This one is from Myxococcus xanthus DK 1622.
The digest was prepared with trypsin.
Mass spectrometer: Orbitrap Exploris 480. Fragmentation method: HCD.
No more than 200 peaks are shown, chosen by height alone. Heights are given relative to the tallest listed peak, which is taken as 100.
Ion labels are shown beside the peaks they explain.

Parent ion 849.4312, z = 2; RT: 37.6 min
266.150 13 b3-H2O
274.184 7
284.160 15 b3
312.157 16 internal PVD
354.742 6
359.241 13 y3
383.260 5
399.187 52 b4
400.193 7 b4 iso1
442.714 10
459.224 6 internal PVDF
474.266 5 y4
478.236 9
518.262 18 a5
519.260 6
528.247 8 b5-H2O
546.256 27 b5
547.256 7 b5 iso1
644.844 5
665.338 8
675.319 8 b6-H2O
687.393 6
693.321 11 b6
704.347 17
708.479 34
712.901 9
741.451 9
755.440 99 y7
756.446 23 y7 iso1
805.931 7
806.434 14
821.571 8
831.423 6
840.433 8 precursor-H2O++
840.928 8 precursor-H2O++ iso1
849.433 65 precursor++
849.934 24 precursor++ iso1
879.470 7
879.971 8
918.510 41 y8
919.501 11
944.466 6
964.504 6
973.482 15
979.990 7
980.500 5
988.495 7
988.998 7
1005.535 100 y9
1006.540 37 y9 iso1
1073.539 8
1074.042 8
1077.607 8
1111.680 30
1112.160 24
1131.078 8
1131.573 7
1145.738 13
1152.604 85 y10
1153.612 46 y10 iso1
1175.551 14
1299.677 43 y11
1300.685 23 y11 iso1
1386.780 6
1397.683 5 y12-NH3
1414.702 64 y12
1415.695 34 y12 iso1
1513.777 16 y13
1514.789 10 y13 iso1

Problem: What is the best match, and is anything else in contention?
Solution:
1) SPVDFFSYPAIDALR, probability 0.99
Probably co-isolated: KGSAASAMPTAMAPPGLINKEDIPQVLPILPLR, 4+, precursor 849.98. Ions: y6 708.479, b11 973.482, y10 1145.738, b13 1175.551